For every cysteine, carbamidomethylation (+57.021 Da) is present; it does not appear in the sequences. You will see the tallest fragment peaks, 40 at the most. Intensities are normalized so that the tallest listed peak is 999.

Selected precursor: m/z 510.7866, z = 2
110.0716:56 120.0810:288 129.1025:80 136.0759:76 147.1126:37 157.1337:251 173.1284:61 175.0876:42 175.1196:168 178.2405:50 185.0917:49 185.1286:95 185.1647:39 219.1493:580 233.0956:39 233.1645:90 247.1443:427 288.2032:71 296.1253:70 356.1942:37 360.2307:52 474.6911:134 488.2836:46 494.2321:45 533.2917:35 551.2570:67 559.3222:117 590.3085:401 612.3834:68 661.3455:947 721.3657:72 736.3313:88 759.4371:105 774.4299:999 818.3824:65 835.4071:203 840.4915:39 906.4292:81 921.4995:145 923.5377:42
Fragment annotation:
y1: 175.1196
y4: 533.2917
y5: 590.3085
y6: 661.3455
y7: 774.4299
y8: 921.4995
b2: 247.1443
b3: 360.2307
b5: 488.2836
a2: 219.1493
int IA-CO: 157.1337
int IA: 185.1286
int IAGN: 356.1942
imm. F: 120.0810
Likeliest peptide: VFIAGNLMR
ID confidence: confident
Alternative assignments: n/a
Elemental formula: C46H77N13O11S | Calculated monoisotopic mass: 1019.5586 Da | Error: +0.0 ppm | Bond coverage: 6 of 8 | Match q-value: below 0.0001 | Observed mass: 1019.559 Da | Residues the ladder does not order: N6-M8

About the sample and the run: This sample is of Moorella thermoacetica ATCC 39073 origin. Proteomics of the Moorella thermoacetica-CdS photosynthetic biohybrid system, aiming to clarify electron transport, CO2 fixation and energy production. Recorded for this sample: strain: ATCC 39073. Peptides were generated by digestion with trypsin. Precursors were fragmented using HCD; instrument: Orbitrap Fusion Lumos.